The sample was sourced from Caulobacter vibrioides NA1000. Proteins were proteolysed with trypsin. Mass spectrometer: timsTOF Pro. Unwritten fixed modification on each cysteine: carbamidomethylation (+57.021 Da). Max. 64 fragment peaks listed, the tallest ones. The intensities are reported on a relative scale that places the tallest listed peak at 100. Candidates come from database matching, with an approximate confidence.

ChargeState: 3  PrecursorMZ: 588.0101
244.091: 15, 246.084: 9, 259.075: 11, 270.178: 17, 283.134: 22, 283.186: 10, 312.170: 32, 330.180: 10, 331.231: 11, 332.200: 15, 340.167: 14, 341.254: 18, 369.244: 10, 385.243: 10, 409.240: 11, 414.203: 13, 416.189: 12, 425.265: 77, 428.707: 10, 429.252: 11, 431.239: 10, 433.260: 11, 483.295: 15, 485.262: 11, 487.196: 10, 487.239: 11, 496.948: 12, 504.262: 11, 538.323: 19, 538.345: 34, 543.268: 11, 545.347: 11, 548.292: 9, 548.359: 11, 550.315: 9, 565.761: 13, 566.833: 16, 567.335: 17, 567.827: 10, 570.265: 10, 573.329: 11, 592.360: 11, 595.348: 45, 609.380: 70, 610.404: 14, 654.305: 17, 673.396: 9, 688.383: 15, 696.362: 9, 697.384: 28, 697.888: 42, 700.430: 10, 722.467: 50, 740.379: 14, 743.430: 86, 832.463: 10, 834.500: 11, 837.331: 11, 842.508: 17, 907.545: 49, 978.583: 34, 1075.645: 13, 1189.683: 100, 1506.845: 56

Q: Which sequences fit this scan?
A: VGVLGFGGPAGQIALLHR
Probability: 0.99
Also possible: none

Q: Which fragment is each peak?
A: 341.254 -> a4 | 369.244 -> b4 | 425.265 -> y3 | 538.323 -> y10^2 | 538.345 -> y4 | 545.347 -> a6 | 566.833 -> y11^2 | 567.335 -> y11^2 M+1 | 573.329 -> b6 | 592.360 -> y5-17 | 595.348 -> y12^2 | 609.380 -> y5 | 697.384 -> y14^2 | 697.888 -> y14^2 M+1 | 722.467 -> y6 | 907.545 -> y8 | 978.583 -> y9 | 1075.645 -> y10 | 1189.683 -> y12 | 1506.845 -> y15

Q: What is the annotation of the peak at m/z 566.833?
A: The peak at m/z 566.833 is assigned to y11^2, which represents the last 11 residues (GPAGQIALLHR), charge 2+.

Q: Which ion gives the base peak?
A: It is y12 at m/z 1189.683: the last 12 residues (GGPAGQIALLHR), charge 1+.

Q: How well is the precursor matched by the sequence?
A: Theoretical m/z 588.0089; mass error +2.0 ppm.